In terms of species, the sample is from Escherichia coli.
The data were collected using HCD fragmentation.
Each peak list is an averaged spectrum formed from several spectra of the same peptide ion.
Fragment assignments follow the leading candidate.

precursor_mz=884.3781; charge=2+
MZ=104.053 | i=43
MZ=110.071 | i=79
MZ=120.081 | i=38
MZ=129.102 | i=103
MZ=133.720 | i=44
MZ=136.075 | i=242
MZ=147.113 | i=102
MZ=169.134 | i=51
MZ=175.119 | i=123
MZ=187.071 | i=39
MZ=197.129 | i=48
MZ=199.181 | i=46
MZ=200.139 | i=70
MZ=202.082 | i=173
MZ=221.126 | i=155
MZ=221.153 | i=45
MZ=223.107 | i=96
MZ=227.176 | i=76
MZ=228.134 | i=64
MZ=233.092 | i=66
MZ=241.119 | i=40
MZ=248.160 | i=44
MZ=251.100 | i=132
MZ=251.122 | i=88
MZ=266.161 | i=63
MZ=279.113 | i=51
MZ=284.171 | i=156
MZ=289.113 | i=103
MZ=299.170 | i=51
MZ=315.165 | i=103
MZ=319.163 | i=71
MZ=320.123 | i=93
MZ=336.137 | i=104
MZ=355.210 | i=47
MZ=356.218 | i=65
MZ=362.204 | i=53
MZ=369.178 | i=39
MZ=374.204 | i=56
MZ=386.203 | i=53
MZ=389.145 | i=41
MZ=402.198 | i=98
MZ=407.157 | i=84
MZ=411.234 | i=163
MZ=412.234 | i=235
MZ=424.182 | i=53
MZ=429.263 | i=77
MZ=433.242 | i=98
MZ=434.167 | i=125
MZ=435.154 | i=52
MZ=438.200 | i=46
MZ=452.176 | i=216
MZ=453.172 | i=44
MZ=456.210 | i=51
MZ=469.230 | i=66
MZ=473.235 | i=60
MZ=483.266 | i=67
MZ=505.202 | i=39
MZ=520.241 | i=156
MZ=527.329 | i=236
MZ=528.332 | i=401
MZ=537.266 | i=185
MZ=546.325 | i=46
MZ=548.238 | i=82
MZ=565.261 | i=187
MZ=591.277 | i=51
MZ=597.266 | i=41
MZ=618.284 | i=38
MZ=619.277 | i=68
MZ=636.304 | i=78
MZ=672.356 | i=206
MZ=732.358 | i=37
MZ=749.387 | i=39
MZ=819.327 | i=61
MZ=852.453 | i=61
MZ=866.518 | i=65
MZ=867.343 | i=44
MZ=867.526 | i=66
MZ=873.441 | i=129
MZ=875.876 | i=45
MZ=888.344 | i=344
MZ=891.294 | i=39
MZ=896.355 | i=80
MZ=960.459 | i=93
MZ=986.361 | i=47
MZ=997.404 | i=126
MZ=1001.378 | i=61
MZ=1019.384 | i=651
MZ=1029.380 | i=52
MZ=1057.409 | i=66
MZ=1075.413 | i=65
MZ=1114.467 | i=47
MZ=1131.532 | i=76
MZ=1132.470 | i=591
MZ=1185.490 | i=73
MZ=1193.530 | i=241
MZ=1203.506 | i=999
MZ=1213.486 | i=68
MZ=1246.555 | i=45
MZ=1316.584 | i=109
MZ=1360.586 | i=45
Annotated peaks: 147.113 y1 | 248.160 y2 | 362.204 y3 | 433.242 y4 | 546.325 y5 | 873.441 y8 | 960.459 y9 | 1131.532 y11 | 1246.555 y12 | 279.113 b2 | 336.137 b3 | 129.102 y1-H2O | 251.122 a2 | 875.876 p-NH3^2 | 104.053 immonium M | 120.081 immonium F
Rank 1: MFGAN[+0.9840]DGNSPDDIANTK (85%)
Modifications: deamidation on N5; Intensity explained: 11%; Backbone bonds with an ion: 11 of 16; From protein: Probable dimethyl sulfoxide reductase chain YnfF (ynfF, P77783); Residues: 206-222; Taxon: Escherichia coli; Residues whose order the peaks leave open: M1-F2, A4-N5, G7-N8, P10-D12